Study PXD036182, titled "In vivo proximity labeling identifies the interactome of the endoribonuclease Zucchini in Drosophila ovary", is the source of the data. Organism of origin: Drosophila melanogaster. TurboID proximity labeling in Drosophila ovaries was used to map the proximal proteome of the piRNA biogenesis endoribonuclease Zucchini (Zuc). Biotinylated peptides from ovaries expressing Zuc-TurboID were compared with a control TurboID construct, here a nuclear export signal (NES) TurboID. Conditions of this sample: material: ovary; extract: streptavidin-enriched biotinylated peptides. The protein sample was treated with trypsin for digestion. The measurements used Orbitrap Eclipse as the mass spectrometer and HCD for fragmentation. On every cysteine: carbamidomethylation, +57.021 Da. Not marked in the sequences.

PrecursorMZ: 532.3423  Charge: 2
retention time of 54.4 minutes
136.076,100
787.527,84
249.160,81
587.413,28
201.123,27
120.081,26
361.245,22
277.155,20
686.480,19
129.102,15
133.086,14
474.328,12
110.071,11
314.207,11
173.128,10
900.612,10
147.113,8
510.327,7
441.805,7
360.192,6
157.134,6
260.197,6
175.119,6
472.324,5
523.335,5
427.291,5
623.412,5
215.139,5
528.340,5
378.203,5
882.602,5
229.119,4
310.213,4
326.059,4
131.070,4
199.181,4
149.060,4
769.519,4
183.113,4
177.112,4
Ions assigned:
129.102 → y_1-H2O
136.076 → Imm-Y
147.113 → y_1
173.128 → int. TV-CO
183.113 → int. TV-H2O
201.123 → int. TV
215.139 → int. LT
249.160 → a_2
260.197 → y_2
277.155 → b_2
314.207 → int. LTV
360.192 → b_3-H2O
361.245 → y_3
378.203 → b_3
427.291 → int. LTVL
441.805 → y_8-H2O²⁺
474.328 → y_4
523.335 → prec-H2O²⁺
587.413 → y_5
686.480 → y_6
769.519 → y_7-H2O
787.527 → y_7
882.602 → y_8-H2O
900.612 → y_8
Sequence: YLTVLITLK
Confidence in the match: 0.99
Other possibilities: none close
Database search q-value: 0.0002 | Species: Drosophila melanogaster